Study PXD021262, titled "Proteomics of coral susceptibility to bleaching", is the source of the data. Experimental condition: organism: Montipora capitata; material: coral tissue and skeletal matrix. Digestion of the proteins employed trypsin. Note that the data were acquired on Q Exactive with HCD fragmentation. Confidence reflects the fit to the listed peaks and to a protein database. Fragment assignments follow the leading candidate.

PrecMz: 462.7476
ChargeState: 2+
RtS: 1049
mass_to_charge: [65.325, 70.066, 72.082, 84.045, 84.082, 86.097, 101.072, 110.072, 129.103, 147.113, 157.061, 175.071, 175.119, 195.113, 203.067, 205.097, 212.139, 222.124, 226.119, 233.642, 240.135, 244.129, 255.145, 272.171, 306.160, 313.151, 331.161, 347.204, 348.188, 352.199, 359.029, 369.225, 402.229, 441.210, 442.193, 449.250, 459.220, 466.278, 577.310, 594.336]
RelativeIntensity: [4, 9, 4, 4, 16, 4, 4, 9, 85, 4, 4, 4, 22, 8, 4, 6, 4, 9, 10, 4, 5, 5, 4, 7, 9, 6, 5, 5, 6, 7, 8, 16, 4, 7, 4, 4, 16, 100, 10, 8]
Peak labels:
- immonium Q-NH3, 84.045
- immonium K-NH3, 84.082
- immonium Q, 101.072
- y1-H2O, 129.103
- y1, 147.113
- b2-H2O, 226.119
- b2, 244.129
- b3-H2O, 313.151
- b3, 331.161
- b4-H2O, 441.210
- b4-NH3, 442.193
- y3-NH3, 449.250
- b4, 459.220
- y3, 466.278
- y4-NH3, 577.310
- y4, 594.336
Proposed peptide: KDSQRYK (moderate, 70%) or KDSQYRK (very low, 5%)
Two adjacent residues could be the other way round.
Measured neutral mass: 923.481 Da